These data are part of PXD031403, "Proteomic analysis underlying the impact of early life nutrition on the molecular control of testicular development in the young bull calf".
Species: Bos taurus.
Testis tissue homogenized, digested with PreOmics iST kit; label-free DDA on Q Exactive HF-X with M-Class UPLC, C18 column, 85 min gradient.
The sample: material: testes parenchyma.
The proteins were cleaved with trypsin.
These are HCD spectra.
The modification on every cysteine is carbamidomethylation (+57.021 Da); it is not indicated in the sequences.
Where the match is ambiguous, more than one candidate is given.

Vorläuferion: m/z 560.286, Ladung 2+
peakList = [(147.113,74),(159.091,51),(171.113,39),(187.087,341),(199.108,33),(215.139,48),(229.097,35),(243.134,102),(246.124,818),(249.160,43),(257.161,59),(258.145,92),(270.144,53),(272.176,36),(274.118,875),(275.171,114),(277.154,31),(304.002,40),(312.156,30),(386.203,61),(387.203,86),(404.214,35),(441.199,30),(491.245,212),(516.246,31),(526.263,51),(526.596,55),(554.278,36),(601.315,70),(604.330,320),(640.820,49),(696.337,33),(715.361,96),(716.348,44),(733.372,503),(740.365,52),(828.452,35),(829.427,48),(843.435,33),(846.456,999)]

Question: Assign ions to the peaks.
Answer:
147.113  y1+
275.171  y2+
404.214  y3+
491.245  y4+
246.124  y4++
604.330  y5+
733.372  y6+
846.456  y7+
274.118  b2+
387.203  b3+
516.246  b4+
257.161  y2-H2O+
258.145  y2-NH3+
386.203  y3-H2O+
715.361  y6-H2O+
828.452  y7-H2O+
829.427  y7-NH3+
215.139  internal LE-CO
243.134  internal LE
159.091  Imm-W

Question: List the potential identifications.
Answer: SWLELSEQK (confident)